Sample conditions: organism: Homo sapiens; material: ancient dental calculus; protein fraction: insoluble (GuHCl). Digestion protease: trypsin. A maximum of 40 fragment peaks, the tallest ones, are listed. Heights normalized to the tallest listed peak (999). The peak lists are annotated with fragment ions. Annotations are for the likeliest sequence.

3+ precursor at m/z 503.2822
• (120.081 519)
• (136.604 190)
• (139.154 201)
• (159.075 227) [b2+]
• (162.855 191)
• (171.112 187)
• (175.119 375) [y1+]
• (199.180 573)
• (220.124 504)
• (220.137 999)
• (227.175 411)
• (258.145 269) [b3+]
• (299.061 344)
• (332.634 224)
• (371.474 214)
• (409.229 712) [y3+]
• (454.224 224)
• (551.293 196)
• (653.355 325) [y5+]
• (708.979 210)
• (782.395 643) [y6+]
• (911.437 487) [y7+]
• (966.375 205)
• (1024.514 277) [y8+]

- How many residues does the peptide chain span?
  13 amino acid residues.

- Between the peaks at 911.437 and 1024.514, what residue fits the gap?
  Delta = 113.077; match: leucine or isoleucine (L/I) (residue mass 113.084).

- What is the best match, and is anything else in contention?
  TGVILIEEMLPHR, 99%

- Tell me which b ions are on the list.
  b2 and b3.

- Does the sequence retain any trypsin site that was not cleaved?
  No.

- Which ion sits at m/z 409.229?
  m/z 409.229, ion y3+, the last 3 residues (PHR), charge 1+.